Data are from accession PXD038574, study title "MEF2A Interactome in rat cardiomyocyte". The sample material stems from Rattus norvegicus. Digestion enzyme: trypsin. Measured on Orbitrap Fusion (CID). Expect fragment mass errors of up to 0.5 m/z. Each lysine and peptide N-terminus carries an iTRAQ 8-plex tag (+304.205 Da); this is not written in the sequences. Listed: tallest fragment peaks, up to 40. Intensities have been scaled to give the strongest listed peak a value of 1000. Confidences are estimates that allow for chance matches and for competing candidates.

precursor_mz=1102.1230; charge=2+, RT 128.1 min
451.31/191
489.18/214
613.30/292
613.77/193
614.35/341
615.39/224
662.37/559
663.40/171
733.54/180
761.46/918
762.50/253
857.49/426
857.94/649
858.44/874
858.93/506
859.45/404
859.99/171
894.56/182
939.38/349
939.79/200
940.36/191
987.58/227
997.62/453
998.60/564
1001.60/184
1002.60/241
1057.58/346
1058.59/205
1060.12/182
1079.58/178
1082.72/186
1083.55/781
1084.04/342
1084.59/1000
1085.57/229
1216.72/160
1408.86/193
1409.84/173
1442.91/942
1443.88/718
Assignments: 451.31 (y1) | 1216.72 (y8) | 1442.91 (y10) | 662.37 (b3) | 761.46 (b4) | 858.44 (b5) | 987.58 (b6) | 1082.72 (b7-H2O) | 733.54 (a4) | 663.40 (b3 13C) | 762.50 (b4 13C) | 1443.88 (y10 13C)
Putative IDs:
- VEEVPELPLVVEDK	good, 90%
Modifications: only the fixed ones | Intensity explained: 36% | Bond coverage: 5 of 13